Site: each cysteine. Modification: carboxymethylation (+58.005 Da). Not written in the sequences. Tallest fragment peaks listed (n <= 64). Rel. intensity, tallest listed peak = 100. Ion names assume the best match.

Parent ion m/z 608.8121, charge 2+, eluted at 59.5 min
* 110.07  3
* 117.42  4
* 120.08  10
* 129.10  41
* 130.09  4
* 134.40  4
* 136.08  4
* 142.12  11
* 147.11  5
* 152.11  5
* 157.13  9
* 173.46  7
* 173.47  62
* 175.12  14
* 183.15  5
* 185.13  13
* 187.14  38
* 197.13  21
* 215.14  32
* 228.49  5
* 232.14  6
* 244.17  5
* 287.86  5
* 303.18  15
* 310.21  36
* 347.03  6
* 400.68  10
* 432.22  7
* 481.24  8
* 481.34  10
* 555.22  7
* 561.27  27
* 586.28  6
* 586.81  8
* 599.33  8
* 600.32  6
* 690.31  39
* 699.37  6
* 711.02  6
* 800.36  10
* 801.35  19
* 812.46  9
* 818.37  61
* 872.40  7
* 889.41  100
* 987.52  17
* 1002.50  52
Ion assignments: 175.12 (y1 +R), 303.18 (y2 +Q), 432.22 (y3 +E), 561.27 (y4 +E), 690.31 (y5 +E), 818.37 (y6 +Q), 889.41 (y7 +A), 1002.50 (y8 +L), 215.14 (b2 +LT), 800.36 (y6-H2O), 801.35 (y6-NH3), 400.68 (y6-H2O++), 197.13 (b2-H2O), 310.21 (b3-H2O), 187.14 (a2), 157.13 (LA-CO internal), 185.13 (LA internal)
Best candidate: LTLAQEEEQR
Estimated confidence: very high, 99%
Molecular formula: C50H85N15O20; Theoretical neutral mass: 1215.6095 Da; Intensity explained: 63%; Backbone bonds with an ion: 8 of 9; Observed mass: 1215.610 Da

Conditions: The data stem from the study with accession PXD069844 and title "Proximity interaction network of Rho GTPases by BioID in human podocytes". Species: Homo sapiens. The sample: material: immortalized podocytes, streptavidin pulldown; treatment: BioID bait Rac1; genotype: wild type. Proteins were digested with trypsin. The instrument used was Orbitrap Fusion.